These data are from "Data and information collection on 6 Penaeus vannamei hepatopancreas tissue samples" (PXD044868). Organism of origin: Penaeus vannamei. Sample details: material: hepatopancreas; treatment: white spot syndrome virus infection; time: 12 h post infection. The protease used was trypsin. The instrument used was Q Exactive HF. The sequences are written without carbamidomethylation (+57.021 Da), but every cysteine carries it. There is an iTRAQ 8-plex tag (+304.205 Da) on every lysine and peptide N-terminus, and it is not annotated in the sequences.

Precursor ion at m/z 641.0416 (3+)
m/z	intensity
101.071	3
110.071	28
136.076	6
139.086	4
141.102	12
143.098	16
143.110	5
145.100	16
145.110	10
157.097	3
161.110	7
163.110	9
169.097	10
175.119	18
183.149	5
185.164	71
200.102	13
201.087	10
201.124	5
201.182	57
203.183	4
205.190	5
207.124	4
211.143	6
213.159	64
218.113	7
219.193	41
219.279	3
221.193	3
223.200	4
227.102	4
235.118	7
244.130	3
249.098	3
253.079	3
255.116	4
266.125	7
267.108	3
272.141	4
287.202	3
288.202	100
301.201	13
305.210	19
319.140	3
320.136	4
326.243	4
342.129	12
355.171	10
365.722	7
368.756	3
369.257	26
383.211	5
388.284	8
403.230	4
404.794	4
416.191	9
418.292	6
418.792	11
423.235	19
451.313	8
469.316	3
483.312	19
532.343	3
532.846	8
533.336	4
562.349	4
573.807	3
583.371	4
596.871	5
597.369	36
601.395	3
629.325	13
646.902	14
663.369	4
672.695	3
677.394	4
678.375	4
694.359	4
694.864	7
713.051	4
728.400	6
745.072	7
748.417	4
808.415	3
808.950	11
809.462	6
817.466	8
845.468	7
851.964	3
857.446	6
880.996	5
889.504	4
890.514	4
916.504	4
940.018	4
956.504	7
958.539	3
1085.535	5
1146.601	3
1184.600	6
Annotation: 175.119 y1, 288.202 y2, 305.210 cleaved tag, 342.129 int PED, 369.257 b1 2+, 403.230 y3, 418.792 b2 2+, 483.312 b3 2+, 532.846 b4 2+, 597.369 b5 2+, 629.325 y5, 646.902 b6 2+, 728.400 y6, 808.950 b9-NH3 2+, 817.466 b9 2+, 857.446 y7, 956.504 y8, 1085.535 y9, 1184.600 y10
First choice: KVEVEVPEDIR
Confidence: very strong, 99%
Alternatives: none
Mods: only the fixed ones
Bond coverage: 9 of 10
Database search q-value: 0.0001
Protein match: Putative fragile X mental retardation syndrome-related protein 1 isoform X1 (C7M84_011479, A0A3R7NYF3)
Neutral mass: 1920.103 Da